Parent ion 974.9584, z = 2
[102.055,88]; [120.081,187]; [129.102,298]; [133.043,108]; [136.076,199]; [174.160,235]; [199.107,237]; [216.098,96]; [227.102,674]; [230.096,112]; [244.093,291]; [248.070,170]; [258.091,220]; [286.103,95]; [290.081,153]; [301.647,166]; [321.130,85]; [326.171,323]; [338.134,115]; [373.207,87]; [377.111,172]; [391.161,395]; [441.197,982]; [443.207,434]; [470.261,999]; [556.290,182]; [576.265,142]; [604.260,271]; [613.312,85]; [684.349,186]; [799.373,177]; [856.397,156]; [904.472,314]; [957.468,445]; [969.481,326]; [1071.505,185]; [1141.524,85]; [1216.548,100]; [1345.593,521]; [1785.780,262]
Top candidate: NEFLTC(cam)LNPDFQPPEK
Confidence in the match: fairly high, 90%
Modifications: carbamidomethylation on C6 | Formula: C87H129N21O28S | Share of listed intensity explained: 33% | Bonds covered: 6 of 15 | Order not fixed by the main ion series: N1-E2, L4-L7, P9-Q12, P14-K16
Peak assignments: y(3)+ at 373.207, y(4)+ at 470.261, y(8)+ at 957.468, y(9)+ at 1071.505, b(2)+ at 244.093, b(3)+ at 391.161, y(1)-H2O+ at 129.102, b(15)-NH3+ at 1785.780, a(2)+ at 216.098, E immonium at 102.055, F immonium at 120.081, C(cam) immonium at 133.043

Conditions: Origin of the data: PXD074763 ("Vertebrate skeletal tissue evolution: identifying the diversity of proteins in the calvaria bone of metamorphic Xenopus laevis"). The sample under study is from Xenopus laevis. Experimental condition: material: calvaria bone (frontoparietal); time: stage NF60 (metamorphic tadpole). Enzyme: trypsin. Note that the instrument was Q Exactive HF-X. Note that fragments of known charge are reported as if singly charged.